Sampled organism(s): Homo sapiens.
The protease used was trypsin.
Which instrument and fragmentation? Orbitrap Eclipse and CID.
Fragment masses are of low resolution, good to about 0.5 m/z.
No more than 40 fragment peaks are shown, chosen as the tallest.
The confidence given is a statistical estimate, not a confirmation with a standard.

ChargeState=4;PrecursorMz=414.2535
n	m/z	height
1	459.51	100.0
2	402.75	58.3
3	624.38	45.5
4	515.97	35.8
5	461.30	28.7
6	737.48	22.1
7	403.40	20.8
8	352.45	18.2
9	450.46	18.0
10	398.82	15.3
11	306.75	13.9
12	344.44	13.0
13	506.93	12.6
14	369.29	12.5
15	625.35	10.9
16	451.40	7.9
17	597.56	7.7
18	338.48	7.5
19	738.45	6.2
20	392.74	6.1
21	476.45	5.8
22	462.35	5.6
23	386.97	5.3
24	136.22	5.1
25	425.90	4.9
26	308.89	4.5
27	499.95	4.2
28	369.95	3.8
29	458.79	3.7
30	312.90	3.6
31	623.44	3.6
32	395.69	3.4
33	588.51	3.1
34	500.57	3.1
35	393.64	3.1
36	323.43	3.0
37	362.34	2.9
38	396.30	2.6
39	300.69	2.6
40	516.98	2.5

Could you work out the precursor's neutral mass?
Applying (m/z − 1.00728) × 4 yields 1652.985 Da.

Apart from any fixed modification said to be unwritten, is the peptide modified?
Yes, the following: a TMTpro tag on the N-terminus and a TMTpro tag on K1.

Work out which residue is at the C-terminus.
Arginine, R.

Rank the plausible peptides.
[+304.2071]-K[+304.2071]LESHLYR
Assignment confidence: 0.85
Runners-up: anything else, 0.15

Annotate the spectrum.
136.22 imm Y, 306.75 y7(3+), 369.29 b1(2+), 402.75 y6(2+), 425.90 b2(2+), 450.46 y7-H2O(2+), 459.51 y7(2+), 588.51 y4, 737.48 b1, 738.45 b1 iso1

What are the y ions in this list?
y4, y6 and y7.

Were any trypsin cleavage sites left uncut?
Number missed: 1, directly after K1.

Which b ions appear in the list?
b1 and b2.